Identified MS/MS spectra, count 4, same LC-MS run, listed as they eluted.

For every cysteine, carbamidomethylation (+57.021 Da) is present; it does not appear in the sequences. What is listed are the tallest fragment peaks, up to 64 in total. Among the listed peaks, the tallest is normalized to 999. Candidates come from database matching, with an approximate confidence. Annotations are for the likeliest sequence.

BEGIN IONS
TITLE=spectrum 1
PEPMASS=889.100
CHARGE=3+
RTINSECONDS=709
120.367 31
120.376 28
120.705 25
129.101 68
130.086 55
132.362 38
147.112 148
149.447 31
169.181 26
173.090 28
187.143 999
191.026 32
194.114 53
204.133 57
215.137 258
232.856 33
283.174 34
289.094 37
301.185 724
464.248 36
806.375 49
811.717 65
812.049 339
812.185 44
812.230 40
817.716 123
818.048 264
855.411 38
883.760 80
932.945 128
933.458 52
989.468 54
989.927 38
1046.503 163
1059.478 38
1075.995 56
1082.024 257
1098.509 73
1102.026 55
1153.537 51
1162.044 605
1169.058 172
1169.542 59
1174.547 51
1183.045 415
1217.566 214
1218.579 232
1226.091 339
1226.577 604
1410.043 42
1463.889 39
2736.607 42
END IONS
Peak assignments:
y1	147.11
y2	204.13
y3	301.19
y4	464.25
y15^2+	932.95
y17^2+	1046.50
y18^2+	1082.02
y19^2+	1162.04
y20^3+	817.72
y21^3+	855.41
b2	215.14
b19^2+	1183.05
y1-H2O	129.10
y1-NH3	130.09
y3-H2O	283.17
y19-NH3^2+	1153.54
y20-NH3^2+	1217.57
a2	187.14
int QC	289.09
y20^3+ iso1	818.05
Top hit: TLQCANIQLRSDEECRQVYPGK (0.90)

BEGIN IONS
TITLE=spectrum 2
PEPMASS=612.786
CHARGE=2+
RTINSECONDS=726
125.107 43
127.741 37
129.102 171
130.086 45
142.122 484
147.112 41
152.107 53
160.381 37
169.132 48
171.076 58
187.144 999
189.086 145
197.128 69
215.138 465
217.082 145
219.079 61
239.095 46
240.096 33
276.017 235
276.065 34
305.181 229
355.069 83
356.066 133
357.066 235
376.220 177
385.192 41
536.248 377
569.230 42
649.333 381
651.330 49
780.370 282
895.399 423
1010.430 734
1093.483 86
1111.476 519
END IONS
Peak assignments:
y1	147.11
y3	305.18
y4	376.22
y5	536.25
y6	649.33
y7	780.37
y8	895.40
y9	1010.43
y10	1111.48
b2	215.14
y1-H2O	129.10
y1-NH3	130.09
b2-H2O	197.13
a2	187.14
int TD-CO	189.09
int TD	217.08
Top hit: ITDN(deam)MLCAGTK (0.99)

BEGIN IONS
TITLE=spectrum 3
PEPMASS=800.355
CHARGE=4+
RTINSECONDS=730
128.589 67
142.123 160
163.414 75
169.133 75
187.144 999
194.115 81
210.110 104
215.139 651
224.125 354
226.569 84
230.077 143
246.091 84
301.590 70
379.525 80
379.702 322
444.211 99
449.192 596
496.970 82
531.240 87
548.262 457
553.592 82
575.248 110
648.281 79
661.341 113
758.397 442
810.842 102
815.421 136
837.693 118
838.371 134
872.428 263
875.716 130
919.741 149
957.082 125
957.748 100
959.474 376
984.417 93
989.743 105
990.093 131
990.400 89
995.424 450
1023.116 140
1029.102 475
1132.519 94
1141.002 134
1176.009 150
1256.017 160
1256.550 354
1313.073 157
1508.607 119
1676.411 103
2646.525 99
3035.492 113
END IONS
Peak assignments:
y3	449.19
y4	548.26
y5	661.34
y6	758.40
y6^2+	379.70
y7	815.42
y8	872.43
y9	959.47
y23^2+	1176.01
y24^2+	1256.02
y24^3+	837.69
y27^3+	957.08
y28^3+	995.42
y29^3+	1029.10
b2	215.14
b4	444.21
b5	575.25
y4-NH3	531.24
a2	187.14
int DN	230.08
int NM	246.09
Top hit: ITDNMLCAGTKEGGKDSCEGDSGGPLVCNR (0.90)

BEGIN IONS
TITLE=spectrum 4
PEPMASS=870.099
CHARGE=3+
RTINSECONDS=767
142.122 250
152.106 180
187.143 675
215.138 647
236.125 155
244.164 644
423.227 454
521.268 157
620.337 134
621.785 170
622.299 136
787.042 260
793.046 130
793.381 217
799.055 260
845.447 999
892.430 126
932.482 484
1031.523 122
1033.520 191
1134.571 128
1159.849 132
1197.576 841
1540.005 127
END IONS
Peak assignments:
y2	244.16
y4	521.27
y5	620.34
y7	845.45
y7^2+	423.23
y8	932.48
y9	1033.52
y10	1134.57
y22^2+	1197.58
b2	215.14
a2	187.14
Top hit: LTPGTTCRVSGWGTTTSPQVNYPK (0.90)

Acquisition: The sample is from Homo sapiens. Proteolysis was carried out with trypsin. Fragmentation used: HCD.